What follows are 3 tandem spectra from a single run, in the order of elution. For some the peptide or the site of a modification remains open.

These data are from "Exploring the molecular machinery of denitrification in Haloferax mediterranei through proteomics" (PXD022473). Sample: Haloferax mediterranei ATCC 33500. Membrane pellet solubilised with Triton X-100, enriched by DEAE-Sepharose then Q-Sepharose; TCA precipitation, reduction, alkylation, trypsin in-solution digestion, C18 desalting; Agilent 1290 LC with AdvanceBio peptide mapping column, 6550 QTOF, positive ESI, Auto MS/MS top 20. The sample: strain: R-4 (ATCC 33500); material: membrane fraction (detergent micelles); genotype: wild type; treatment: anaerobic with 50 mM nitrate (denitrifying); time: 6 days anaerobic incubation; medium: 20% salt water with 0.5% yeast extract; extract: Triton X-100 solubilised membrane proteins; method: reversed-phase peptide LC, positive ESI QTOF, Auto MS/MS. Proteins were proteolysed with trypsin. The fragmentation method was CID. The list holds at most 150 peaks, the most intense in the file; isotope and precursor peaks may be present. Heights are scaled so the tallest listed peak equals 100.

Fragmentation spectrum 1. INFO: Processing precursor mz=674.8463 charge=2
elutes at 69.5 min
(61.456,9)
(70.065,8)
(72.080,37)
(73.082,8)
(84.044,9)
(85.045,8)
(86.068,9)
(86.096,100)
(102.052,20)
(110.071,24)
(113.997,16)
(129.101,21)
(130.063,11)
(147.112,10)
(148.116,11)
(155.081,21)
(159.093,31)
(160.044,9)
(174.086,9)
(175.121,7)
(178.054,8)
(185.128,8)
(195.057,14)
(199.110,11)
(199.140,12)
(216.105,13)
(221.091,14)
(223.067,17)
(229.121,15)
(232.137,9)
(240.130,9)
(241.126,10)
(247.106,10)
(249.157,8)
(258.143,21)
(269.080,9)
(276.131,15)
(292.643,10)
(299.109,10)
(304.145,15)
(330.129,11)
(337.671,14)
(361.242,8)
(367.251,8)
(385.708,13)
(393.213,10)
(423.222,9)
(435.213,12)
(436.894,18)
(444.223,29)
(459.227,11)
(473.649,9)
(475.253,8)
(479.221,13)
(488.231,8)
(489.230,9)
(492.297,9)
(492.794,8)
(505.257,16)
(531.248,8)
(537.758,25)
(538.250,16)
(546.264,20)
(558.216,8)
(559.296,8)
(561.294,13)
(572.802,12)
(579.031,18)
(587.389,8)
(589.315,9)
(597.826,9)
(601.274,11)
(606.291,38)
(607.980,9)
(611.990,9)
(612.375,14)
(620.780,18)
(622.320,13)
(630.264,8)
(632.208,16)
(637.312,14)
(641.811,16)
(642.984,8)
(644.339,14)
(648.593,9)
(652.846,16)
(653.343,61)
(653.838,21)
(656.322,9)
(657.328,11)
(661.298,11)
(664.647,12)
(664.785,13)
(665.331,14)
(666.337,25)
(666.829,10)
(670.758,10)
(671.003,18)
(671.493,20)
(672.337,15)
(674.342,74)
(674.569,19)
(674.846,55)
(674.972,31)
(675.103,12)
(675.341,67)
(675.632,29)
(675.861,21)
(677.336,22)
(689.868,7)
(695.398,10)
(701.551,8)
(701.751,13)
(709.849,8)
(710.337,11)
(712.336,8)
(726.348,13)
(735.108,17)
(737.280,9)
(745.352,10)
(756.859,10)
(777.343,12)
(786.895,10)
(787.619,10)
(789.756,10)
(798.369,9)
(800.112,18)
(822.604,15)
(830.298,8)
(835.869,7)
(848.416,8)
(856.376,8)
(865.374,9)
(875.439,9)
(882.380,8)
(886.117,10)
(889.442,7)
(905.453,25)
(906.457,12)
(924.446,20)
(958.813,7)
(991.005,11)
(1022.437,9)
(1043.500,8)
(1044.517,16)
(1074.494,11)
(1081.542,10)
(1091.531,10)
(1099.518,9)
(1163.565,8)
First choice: SGLWGK(+43.01)ATSWGR
Conf.: fairly high, 90%
Mods: carbamylation on K6
Backbone bonds with an ion: 8 of 11
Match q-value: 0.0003
Observed mass: 1347.678 Da
Assignments: [(86.096, "imm L/I"), (159.093, "imm W"), (175.121, "y(1)"), (232.137, "y(2)"), (240.130, "b(3)-H2O"), (258.143, "b(3)"), (444.223, "b(4)"), (488.231, "y(4)-NH3"), (505.257, "y(4)"), (537.758, "y(9)-NH3++"), (546.264, "y(9)++"), (606.291, "y(5)"), (622.320, "y(11)-H2O++"), (666.337, "parent-NH3++"), (672.337, "b(6)"), (677.336, "y(6)"), (726.348, "b(7)-NH3"), (848.416, "y(7)"), (905.453, "y(8)"), (906.457, "y(8) isotope"), (1074.494, "y(9)-NH3"), (1091.531, "y(9)"), (1099.518, "b(10)-H2O")]

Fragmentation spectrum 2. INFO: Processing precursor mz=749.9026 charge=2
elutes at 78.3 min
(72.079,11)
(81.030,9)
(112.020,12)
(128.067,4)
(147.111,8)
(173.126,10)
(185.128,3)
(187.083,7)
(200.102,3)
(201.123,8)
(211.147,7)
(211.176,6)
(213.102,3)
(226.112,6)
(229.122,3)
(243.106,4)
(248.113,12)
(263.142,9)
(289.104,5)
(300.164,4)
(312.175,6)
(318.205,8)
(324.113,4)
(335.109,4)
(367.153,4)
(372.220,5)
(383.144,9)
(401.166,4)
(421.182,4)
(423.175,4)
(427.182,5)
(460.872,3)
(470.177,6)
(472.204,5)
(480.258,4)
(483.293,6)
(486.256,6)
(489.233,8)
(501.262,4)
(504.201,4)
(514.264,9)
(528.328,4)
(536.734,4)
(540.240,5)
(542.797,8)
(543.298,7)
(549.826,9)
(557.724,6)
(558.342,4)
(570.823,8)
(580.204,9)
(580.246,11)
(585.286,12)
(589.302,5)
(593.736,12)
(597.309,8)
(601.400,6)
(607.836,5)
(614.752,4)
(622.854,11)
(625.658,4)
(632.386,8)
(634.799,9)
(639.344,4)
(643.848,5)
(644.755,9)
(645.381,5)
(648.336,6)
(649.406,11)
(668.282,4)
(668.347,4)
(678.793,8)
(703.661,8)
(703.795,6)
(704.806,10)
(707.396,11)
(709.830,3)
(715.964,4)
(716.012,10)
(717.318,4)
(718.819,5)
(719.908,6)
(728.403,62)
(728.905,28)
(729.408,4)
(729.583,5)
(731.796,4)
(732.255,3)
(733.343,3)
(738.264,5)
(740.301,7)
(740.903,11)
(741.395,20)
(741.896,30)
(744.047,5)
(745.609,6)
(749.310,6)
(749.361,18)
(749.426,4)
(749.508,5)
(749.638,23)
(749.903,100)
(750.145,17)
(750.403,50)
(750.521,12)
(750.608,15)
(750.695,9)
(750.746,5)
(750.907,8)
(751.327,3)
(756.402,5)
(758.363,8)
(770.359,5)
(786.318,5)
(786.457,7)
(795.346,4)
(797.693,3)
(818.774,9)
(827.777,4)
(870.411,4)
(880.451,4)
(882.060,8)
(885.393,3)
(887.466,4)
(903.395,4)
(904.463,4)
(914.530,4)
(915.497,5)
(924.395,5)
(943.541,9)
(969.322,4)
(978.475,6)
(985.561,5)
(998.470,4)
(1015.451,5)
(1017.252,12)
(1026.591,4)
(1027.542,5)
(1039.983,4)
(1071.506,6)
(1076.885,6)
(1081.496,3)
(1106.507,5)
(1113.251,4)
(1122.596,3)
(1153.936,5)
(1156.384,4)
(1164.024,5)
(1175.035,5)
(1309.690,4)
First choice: GIDDLAQHFLAK(+43.01)K
Conf.: very low, 35%
Observed mass: 1497.791 Da
Assignments: [(147.111, "y(1)"), (372.220, "y(3)-NH3"), (401.166, "b(4)"), (549.826, "y(9)++"), (585.286, "b(6)"), (632.386, "y(5)-NH3"), (649.406, "y(5)"), (668.347, "b(12)-NH3++"), (740.903, "parent-H2O++"), (741.395, "parent-NH3++"), (741.896, "parent-NH3++ isotope"), (749.903, "parent++"), (750.403, "parent++ isotope"), (786.457, "y(6)"), (914.530, "y(7)"), (985.561, "y(8)")]

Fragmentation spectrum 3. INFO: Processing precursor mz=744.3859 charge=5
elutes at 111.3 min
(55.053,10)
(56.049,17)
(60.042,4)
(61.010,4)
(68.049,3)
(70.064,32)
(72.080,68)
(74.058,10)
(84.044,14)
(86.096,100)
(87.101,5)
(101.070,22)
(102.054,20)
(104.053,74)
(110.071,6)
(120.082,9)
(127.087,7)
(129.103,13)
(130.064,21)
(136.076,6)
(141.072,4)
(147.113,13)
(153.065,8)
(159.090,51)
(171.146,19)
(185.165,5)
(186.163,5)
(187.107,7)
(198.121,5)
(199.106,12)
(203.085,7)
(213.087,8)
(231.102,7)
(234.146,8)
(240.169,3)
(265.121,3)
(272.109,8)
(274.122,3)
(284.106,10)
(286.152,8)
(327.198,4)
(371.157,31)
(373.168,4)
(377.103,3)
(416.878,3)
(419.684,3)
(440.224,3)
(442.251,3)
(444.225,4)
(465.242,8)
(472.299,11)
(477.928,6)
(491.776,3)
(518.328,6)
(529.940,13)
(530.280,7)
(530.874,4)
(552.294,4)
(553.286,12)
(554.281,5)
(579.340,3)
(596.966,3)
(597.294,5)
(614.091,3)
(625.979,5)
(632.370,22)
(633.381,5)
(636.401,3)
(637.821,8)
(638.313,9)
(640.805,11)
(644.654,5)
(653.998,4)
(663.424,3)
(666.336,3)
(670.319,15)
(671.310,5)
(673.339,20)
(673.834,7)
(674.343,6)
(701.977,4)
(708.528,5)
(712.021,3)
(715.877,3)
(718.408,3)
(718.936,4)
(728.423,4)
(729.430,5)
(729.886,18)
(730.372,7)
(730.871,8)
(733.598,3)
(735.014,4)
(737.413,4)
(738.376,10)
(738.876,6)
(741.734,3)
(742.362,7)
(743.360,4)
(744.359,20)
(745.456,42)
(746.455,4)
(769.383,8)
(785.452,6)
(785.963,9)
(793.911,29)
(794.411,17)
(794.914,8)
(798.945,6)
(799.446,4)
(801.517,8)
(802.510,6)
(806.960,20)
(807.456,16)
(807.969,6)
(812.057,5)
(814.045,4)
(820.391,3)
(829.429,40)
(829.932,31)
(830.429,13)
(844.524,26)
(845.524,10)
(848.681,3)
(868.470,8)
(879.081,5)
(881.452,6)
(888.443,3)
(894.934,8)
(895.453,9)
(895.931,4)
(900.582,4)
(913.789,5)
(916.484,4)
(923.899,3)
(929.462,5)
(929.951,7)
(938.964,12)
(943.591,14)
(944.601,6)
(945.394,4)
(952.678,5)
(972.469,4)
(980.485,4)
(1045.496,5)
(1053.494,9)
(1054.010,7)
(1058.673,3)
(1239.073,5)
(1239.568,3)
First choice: IDVHYNPGHIQAIQAMSTEPTGDWLVVLNK(+43.01)LSK
Conf.: fairly high, 85%
Mods: carbamylation on K30
Backbone bonds with an ion: 17 of 32
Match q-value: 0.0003
Observed mass: 3716.893 Da
Assignments: [(70.064, "imm P"), (72.080, "imm V"), (84.044, "imm E-H2O"), (86.096, "imm L/I"), (101.070, "imm Q"), (102.054, "imm E"), (104.053, "imm M"), (110.071, "imm H"), (129.103, "y(1)-H2O"), (136.076, "imm Y"), (147.113, "y(1)"), (159.090, "imm W"), (199.106, "int(PT)"), (203.085, "int(AM)"), (234.146, "y(2)"), (286.152, "int(NK(+43.01))"), (371.157, "int(PTGD)"), (444.225, "int(IQAM)"), (465.242, "b(4)"), (472.299, "y(8)++"), (518.328, "y(4)"), (553.286, "b(15)+++"), (596.966, "b(16)+++"), (625.979, "b(17)+++"), (632.370, "y(5)"), (637.821, "b(11)++"), (670.319, "int(PTGDWL)"), (673.339, "b(12)++"), (673.834, "b(12)++ isotope"), (728.423, "y(6)-NH3"), (729.886, "b(13)++"), (735.014, "b(20)+++"), (742.362, "b(6)"), (743.360, "b(6) isotope"), (793.911, "b(14)++"), (794.411, "b(14)++ isotope"), (794.914, "b(14)++ 2nd isotope"), (806.960, "y(14)++"), (807.456, "y(14)++ isotope"), (829.429, "b(15)++"), (829.932, "b(15)++ isotope"), (830.429, "b(15)++ 2nd isotope"), (844.524, "y(7)"), (845.524, "y(7) isotope"), (894.934, "b(16)++"), (929.462, "b(17)-H2O++"), (929.951, "b(17)-NH3++"), (943.591, "y(8)"), (944.601, "y(8) isotope"), (980.485, "b(18)-NH3++"), (1053.494, "b(19)++")]